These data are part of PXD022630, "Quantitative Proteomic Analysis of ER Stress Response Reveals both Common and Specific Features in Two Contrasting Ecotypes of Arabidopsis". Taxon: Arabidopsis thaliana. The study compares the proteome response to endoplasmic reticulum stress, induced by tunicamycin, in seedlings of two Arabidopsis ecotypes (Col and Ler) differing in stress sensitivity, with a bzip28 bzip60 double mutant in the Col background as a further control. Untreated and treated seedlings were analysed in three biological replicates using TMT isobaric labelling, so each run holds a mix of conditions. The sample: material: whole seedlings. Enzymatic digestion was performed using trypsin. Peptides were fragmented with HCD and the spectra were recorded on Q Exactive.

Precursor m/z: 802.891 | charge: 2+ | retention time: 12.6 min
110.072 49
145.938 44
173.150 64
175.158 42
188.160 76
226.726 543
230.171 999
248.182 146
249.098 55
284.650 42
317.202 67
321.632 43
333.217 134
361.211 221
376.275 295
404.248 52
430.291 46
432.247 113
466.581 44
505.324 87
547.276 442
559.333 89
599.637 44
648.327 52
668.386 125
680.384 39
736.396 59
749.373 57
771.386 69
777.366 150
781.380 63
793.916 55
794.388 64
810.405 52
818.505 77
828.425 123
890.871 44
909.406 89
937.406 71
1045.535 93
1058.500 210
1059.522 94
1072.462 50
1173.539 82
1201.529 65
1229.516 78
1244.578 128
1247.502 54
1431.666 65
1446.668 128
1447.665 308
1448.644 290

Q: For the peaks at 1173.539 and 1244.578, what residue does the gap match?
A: The match is alanine (A): gap 71.039, residue mass 71.037.

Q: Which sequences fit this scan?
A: [TMT6plex]-MADTEC[Carbamidomethyl]YEK[TMT6plex]
Estimated confidence: 0.90

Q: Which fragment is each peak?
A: y1 +K[TMT6plex] 376.275 | y2 +E 505.324 | y3 +Y 668.386 | y4 +C[Carbamidomethyl] 828.425 | y6 +TE 1058.500 | y7 +D 1173.539 | y8 +A 1244.578 | b1 +[TMT6plex]-M 361.211 | b2 +A 432.247 | b3 +D 547.276 | b4 +T 648.327 | b5 +E 777.366 | b6 +C[Carbamidomethyl] 937.406 | b8 +YE 1229.516 | y4-H2O 810.405 | a1 333.217 | a2 404.248 | a5 749.373 | a6 909.406 | a8 1201.529 | parent-NH3²⁺ 794.388 | tag ion 230.171

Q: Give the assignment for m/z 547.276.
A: m/z 547.276 = b3; the first 3 residues (MAD), charge 1+.